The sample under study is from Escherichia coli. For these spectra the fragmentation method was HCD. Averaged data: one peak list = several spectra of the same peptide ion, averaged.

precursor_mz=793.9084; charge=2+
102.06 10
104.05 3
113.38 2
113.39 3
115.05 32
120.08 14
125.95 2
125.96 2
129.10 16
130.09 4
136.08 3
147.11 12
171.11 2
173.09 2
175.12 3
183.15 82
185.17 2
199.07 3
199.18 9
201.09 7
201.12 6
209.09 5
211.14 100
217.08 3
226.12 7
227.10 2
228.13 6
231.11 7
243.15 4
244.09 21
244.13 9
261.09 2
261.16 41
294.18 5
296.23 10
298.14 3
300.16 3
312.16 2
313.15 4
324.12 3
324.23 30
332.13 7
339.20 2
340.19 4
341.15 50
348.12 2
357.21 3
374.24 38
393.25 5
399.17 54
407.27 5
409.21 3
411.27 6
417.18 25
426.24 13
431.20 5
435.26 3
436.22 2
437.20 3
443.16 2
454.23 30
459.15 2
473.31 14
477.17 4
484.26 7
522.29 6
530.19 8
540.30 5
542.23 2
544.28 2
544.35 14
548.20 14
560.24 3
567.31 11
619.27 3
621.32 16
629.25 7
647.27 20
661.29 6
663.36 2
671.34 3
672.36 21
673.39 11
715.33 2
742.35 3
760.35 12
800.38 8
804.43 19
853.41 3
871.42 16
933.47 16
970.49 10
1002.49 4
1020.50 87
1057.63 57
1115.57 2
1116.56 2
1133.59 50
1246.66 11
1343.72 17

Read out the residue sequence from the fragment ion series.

The precursor ion (m/z 793.9084, charge 2+) has a neutral mass of 1585.802 Da.

y series | from C-terminus | start H2O + H+ (19.018):
y1 147.11: +128.09 = K
y2 261.16: +114.05 = N
y3 374.24: +113.08 = L/I
y4 473.31: +99.07 = V
y5 544.35: +71.04 = A
y6 673.39: +129.04 = E
y7 804.43: +131.04 = M
y8 933.47: +129.04 = E
y9 1020.50: +87.03 = S
y10 1133.59: +113.09 = L/I
y11 1246.66: +113.07 = L/I
y12 1343.72: +97.06 = P
What remains between the final y ion and the whole peptide (MH+)? 243.09 = possibly D + Q, or E + N, or G + W (order not shown)

b series | from N-terminus | start H+ (1.007):
b? 115.05: +114.04 = possibly N, or G + G
b? 244.09: +129.04 = E
b? 341.15: +97.06 = P
b? 454.23: +113.08 = L/I
b? 567.31: +113.08 = L/I

Result: <gap 114.04>EPLLSEMEAVLNK, incomplete where a mass is shown. L stands for leucine or isoleucine, which have the same mass.

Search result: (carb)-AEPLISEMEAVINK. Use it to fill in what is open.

- (carb)-A: calculated 114.043, observed 114.04
The whole peptide comes to 1585.802 Da, against 1585.802 measured.

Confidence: 99%
Peak labels: y1 147.11 | y2 261.16 | y3 374.24 | y4 473.31 | y5 544.35 | y6 673.39 | y7 804.43 | y8 933.47 | y9 1020.50 | y10 1133.59 | y11 1246.66 | y12 1343.72 | y12²⁺ 672.36 | b1 115.05 | b2 244.09 | b3 341.15 | b4 454.23 | b5 567.31 | y1-H2O 129.10 | y1-NH3 130.09 | y2-H2O 243.15 | y2-NH3 244.13 | y3-NH3 357.21 | y9-H2O 1002.49 | y10-H2O 1115.57 | y10-NH3 1116.56 | y12-H2O²⁺ 663.36 | b4-H2O 436.22 | a3 313.15 | a4 426.24 | internal AV 171.11 | internal EA-CO 173.09 | internal PL-CO 183.15 | internal SE-H2O 199.07 | internal EA 201.09 | internal IS 201.12 | internal EP-H2O 209.09 | internal PL 211.14 | internal SE 217.08 | internal EP 227.10 | internal IN 228.13 | internal EM 261.09 | internal EAV 300.16 | internal PLI 324.23 | internal MEA 332.13 | internal EPL 340.19 | internal SEM 348.12 | internal PLIS 411.27 | internal MEAV 431.20 | internal SEME 477.17 | internal PLISE 540.30 | internal PLISEM 671.34 | imm E 102.06 | imm M 104.05